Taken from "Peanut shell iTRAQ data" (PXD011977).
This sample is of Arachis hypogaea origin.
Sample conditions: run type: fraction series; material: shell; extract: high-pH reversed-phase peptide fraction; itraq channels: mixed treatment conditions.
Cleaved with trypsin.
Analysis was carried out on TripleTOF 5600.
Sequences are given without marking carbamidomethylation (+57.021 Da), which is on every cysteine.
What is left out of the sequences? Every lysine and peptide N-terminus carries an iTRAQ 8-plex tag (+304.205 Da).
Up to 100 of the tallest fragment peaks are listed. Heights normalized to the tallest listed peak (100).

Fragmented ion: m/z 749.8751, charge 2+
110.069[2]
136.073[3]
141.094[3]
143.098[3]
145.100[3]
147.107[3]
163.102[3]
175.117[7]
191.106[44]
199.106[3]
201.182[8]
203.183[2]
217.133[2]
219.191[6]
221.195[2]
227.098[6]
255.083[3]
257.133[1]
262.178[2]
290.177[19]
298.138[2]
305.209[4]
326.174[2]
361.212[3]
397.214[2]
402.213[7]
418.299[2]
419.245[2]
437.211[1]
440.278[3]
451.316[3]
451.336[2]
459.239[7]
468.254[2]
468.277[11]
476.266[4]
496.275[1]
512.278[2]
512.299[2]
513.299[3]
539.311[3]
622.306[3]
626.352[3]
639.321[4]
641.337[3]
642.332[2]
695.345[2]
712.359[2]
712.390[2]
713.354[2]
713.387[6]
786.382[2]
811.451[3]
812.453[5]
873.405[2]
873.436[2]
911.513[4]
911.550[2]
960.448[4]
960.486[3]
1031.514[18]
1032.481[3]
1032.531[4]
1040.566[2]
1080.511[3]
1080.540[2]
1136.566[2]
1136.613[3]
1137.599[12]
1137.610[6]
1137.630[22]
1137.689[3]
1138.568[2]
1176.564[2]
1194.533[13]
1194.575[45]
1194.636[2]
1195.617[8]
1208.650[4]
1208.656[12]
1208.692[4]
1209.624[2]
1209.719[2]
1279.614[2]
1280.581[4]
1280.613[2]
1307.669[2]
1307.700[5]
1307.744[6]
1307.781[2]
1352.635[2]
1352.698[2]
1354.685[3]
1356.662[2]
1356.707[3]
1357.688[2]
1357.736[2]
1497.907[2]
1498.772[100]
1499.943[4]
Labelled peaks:
m/z 175.12: y1
m/z 419.25: y3
m/z 476.27: y4
m/z 639.32: y5
m/z 786.38: y6
m/z 873.44: y7
m/z 437.21: y7++
m/z 960.45: y8
m/z 1031.51: y9
m/z 468.28: b1
m/z 539.31: b2
m/z 626.35: b3
m/z 713.39: b4
m/z 1080.54: b7
m/z 402.21: y3-NH3
m/z 459.24: y4-NH3
m/z 622.31: y5-NH3
m/z 440.28: a1
m/z 1498.77: p
m/z 136.07: imm(Y)
Proposed peptides:
1) YASSFYGPFR: 99%
Molecular formula: C65[13C]7H99N16[15N]O18; Precursor error: -13.5 ppm; Explained intensity: 34%; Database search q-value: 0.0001